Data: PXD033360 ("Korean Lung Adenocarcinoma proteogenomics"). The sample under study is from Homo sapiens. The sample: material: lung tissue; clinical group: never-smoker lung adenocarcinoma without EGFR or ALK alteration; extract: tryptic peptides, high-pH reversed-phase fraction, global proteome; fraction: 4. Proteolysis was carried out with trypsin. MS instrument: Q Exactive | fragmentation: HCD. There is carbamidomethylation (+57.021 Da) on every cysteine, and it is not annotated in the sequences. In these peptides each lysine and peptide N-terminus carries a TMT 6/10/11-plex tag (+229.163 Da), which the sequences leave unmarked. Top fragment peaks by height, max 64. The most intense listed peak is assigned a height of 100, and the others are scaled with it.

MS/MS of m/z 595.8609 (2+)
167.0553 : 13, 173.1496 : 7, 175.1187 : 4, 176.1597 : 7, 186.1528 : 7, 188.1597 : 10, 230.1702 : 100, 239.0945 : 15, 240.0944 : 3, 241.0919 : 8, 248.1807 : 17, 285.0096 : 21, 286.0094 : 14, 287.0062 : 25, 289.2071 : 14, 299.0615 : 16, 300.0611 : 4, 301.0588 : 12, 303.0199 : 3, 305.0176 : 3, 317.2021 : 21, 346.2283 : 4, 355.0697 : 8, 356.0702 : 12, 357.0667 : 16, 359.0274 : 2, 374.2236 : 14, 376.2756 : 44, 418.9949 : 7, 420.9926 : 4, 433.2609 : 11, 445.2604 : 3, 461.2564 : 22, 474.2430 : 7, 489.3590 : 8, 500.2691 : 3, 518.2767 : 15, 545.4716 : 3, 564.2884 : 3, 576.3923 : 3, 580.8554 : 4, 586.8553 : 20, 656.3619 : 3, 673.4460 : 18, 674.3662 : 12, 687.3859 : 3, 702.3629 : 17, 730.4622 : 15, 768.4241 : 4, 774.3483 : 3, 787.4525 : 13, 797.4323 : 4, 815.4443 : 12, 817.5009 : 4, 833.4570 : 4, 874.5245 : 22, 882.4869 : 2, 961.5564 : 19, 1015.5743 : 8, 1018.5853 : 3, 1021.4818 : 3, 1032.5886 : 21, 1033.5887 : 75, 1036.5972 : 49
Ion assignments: y1 at 376.2756; y2 at 489.3590; y3 at 576.3923; y4 at 673.4460; y5 at 730.4622; y6 at 817.5009; y7 at 874.5245; b1 at 317.2021; b2 at 374.2236; b3 at 461.2564; b4 at 518.2767; b6 at 702.3629; b7 at 815.4443; b4-H2O at 500.2691; b7-H2O at 797.4323; a1 at 289.2071; a2 at 346.2283; a3 at 433.2609; a6 at 674.3662; a7 at 787.4525; prec-H2O^2 at 586.8553; whole tag at 230.1702
Peptide: SGSGPSLK [high, 99%]
Elemental formula: C46[13C]8H93N11[15N]2O16 | Theoretical neutral mass: 1189.7072 Da | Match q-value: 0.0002 | Protein: Leukosialin (SPN, P16150) | Location: 363-370 | Measured neutral mass: 1189.707 Da | Residues whose order the peaks leave open: none